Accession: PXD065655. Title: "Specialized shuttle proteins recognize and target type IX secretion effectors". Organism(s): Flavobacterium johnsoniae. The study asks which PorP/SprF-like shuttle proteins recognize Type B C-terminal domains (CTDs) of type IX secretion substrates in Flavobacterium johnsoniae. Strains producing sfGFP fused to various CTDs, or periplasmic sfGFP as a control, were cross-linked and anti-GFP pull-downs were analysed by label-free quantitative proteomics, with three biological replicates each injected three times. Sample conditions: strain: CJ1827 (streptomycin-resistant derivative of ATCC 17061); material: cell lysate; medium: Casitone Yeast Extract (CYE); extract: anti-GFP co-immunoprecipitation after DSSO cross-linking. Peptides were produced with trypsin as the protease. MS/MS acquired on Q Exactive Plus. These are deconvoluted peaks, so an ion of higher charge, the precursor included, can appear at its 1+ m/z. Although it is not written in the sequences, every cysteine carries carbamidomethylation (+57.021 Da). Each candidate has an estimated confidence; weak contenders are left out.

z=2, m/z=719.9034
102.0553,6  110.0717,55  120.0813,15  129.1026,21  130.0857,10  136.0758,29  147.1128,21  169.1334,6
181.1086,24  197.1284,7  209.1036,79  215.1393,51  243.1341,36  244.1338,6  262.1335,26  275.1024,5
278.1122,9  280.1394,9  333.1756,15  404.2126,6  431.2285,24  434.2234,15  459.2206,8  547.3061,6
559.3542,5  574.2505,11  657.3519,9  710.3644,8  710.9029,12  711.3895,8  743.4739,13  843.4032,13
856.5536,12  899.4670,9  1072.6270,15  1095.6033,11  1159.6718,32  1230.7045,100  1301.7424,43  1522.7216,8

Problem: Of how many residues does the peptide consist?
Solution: The peptide has 14 residues.

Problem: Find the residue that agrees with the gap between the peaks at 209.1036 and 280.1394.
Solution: The step is 71.0358; alanine (A) has residue mass 71.0371 and matches it.

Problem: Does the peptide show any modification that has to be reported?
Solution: No.

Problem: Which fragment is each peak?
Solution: 559.35: y5, 743.47: y7 +AI, 856.55: y8 +L, 1072.63: y10 +SE, 1159.67: y11 +S, 1230.70: y12 +A, 1301.74: y13 +A, 209.10: b2 +HA, 280.14: b3 +A, 262.13: b3-H2O, 181.11: a2, 710.90: prec-H2O++, 711.39: prec-NH3++, 197.13: internal-IT-H2O, 215.14: internal-IT, 243.13: internal-EL, 102.06: Imm-E, 110.07: Imm-H

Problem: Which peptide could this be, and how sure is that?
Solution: HAASSELAIITIGR
Chance of being right: 99%

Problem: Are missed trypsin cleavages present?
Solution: No.

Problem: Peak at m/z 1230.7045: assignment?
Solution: mz=1230.7045; ion=y12; description=the last 12 residues (ASSELAIITIGR), charge 1+

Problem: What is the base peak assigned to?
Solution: m/z 1230.7045 = y12; the last 12 residues (ASSELAIITIGR), charge 1+.